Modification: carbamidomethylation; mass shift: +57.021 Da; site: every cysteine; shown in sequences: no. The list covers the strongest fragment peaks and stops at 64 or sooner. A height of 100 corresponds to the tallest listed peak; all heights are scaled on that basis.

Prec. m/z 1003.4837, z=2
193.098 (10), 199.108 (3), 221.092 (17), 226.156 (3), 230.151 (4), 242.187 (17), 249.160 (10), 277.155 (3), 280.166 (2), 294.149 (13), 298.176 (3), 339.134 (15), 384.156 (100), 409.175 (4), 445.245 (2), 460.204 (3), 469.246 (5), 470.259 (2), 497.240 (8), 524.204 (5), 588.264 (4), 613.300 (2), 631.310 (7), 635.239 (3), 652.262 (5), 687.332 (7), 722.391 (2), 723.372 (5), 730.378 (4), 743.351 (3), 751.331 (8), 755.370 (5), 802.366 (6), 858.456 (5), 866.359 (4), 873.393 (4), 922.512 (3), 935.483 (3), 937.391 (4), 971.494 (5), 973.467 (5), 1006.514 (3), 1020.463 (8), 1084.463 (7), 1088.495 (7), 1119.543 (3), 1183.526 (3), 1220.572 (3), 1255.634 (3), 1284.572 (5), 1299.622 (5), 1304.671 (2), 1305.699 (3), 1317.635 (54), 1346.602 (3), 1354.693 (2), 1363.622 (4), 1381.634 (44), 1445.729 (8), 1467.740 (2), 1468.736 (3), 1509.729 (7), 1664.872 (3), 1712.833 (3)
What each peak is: 193.098 [a2], 199.108 [internal PT], 221.092 [b2], 226.156 [internal KP], 230.151 [y2-CH4SO], 242.187 [internal IK], 249.160 [internal YI-CO], 277.155 [internal YI], 280.166 [internal PTV-H2O], 294.149 [y2], 298.176 [internal PTV], 384.156 [b3], 409.175 [y3], 445.245 [internal PTVF], 460.204 [y4-CH4SO], 469.246 [a4], 497.240 [b4], 524.204 [y4], 588.264 [y5-CH4SO], 631.310 [internal PTVFAD], 635.239 [y5-NH3], 652.262 [y5], 687.332 [y6-CH4SO], 722.391 [b6], 723.372 [y13-CH4SO^2], 751.331 [y6], 755.370 [y13^2], 866.359 [y7], 873.393 [y8-CH4SO], 922.512 [b8], 937.391 [y8], 1020.463 [y9-CH4SO], 1084.463 [y9], 1183.526 [y10], 1255.634 [b11], 1284.572 [y11], 1317.635 [y12-CH4SO], 1363.622 [y12-H2O], 1381.634 [y12], 1445.729 [y13-CH4SO], 1509.729 [y13], 1712.833 [b15]
Call: GYYIKPTVFADVQDDM[+15.9949]K
Reliability: 99%
Alternative assignments: none found
Calculated monoisotopic mass: 2004.9503 Da | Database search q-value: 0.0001 | From protein: Mitochondrial aldehyde dehydrogenase (692889, Q2F5Y9) | Stretches of unproven order: G1-Y2, M16-K17

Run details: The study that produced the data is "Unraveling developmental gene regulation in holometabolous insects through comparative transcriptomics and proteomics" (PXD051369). Organism of origin: Bombyx mori. Sample conditions: material: whole animal; time: egg, freshly laid (white); stage: egg. enzyme=trypsin. Tandem mass spectra were obtained on Orbitrap Exploris 480 by means of HCD fragmentation.